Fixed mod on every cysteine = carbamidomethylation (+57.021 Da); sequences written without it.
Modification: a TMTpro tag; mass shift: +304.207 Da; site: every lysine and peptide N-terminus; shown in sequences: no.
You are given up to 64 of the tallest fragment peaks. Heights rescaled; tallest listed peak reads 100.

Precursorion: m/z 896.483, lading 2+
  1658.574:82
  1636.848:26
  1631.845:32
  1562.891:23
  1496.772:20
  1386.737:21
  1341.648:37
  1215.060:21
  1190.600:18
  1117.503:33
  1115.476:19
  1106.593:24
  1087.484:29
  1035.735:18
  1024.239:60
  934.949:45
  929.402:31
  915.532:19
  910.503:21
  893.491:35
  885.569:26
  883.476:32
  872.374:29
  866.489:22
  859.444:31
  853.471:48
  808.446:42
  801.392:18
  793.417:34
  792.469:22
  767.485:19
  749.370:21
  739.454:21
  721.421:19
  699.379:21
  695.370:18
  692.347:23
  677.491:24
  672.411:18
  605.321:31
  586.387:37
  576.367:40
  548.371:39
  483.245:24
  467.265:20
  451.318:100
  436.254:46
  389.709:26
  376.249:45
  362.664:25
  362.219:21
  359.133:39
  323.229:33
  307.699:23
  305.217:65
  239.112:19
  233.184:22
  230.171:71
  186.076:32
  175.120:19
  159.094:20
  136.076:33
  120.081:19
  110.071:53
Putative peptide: CYEDGWLIK (30%)
Observed mass: 1790.951 Da
Marked peaks: 136.08 = Y immonium | 159.09 = W immonium | 305.22 = tag ion | 451.32 = y1 | 677.49 = y3 | 872.37 = b4 | 929.40 = b5 | 1087.48 = a6 | 1115.48 = b6 | 1341.65 = b8

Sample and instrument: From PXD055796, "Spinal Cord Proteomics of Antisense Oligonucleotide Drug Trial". This one is from Homo sapiens. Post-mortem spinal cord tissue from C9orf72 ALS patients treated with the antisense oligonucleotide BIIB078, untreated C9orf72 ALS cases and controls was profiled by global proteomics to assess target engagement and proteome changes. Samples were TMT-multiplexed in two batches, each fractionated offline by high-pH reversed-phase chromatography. The sample: run type: fraction series; material: spinal cord tissue; extract: high-pH reversed-phase peptide fraction; fraction: 87. The enzyme used for digestion was trypsin. How were the spectra acquired? On Orbitrap Astral, using HCD.